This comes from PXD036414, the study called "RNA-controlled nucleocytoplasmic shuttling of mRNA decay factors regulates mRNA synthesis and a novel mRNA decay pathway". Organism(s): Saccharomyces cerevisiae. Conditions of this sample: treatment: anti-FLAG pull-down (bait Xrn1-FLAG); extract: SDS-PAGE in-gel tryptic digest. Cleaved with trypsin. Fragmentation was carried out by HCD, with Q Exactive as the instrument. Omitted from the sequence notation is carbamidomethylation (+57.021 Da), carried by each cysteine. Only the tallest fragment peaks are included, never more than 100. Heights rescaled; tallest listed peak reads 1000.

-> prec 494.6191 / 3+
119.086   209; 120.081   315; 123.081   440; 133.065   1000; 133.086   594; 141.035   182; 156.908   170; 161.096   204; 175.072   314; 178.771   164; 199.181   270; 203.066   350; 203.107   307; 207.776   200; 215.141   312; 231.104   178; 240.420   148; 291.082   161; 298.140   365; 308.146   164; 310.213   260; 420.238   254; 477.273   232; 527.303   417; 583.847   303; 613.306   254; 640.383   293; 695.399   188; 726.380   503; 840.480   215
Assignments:
y_5 613.31
y_6 +L 726.38
y_7++ +L 420.24
y_9++ +TL 527.30
y_10++ +L 583.85
y_11++ +L 640.38
b_2 +DS 203.07
b_3-H2O 298.14
a_2 175.07
Possible peptides:
- DSLLTLLLSHNQK: 0.99
Chemical formula: C65H112N18O21
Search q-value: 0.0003
Source protein: mRNA transport regulator MTR10 (MTR10, Q99189)
Taxon: Saccharomyces cerevisiae
Precursor neutral mass: 1480.835 Da
Residues the ladder does not order: D1-S2, T5-L6, S9-K13